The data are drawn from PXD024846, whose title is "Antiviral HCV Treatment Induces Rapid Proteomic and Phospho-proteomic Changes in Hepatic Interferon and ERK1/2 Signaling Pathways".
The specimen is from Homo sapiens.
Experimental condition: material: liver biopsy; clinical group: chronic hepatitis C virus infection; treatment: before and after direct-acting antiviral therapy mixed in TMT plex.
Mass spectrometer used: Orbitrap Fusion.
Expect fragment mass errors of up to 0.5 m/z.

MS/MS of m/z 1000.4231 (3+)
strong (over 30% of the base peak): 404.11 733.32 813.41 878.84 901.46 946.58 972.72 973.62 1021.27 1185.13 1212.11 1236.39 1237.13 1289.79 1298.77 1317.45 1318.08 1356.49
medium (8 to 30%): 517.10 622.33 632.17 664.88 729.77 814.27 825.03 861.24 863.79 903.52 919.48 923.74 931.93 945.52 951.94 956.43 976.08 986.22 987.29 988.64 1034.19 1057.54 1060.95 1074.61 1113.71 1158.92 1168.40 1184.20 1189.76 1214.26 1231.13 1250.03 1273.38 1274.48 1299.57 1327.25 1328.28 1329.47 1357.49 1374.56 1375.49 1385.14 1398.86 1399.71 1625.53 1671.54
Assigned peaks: y5 = 517.10 | y6 +D = 632.17 | y7 +T = 733.32 | y8 +Q = 861.24 | y9 +C[Carbamidomethyl] = 1021.27 | y10 +F = 1168.40 | y11 +C[Carbamidomethyl] = 1328.28 | y11²⁺ = 664.88 | y12²⁺ +E = 729.77 | y14 +PA = 1625.53 | y14²⁺ = 813.41 | y15²⁺ +T = 863.79 | y17²⁺ +GC[Carbamidomethyl] = 972.72 | y19²⁺ +LG = 1057.54 | y21²⁺ +S[Phospho]P = 1189.76 | b4 = 622.33 | b10 = 1273.38 | b11 +T = 1374.56 | b14 +PAE = 1671.54 | b22²⁺ = 1327.25 | b7-H3PO4 = 901.46 | b11-H2O = 1356.49 | b17-H2O²⁺ = 1060.95 | b22-H2O²⁺ = 1318.08 | y4 or b2 = 404.11 | b21²⁺ or y23²⁺ = 1298.77 | b10 iso1 = 1274.48 | y11 iso1 = 1329.47 | b11-H2O iso1 = 1357.49
ID: [TMT6plex]-SSAFS[Phospho]PLGGC[Carbamidomethyl]TPAEC[Carbamidomethyl]FC[Carbamidomethyl]QTDIGGDR (90%) / [TMT6plex]-SS[Phospho]AFSPLGGC[Carbamidomethyl]TPAEC[Carbamidomethyl]FC[Carbamidomethyl]QTDIGGDR (5%)
Formula: C118[13C]4H189N33[15N]O46PS3
Share of listed intensity explained: 50%
Cleavages seen: 14 of 24
Protein match: A-kinase anchor protein 11 (AKAP11, Q9UKA4)
Position in protein: 452-476
Species: Homo sapiens
Neutral mass: 2998.247 Da
Order not shown by the fragments: S1-F4, S5-P6, L7-G8, G9-C10, P12-A13, I21-G22, G23-R25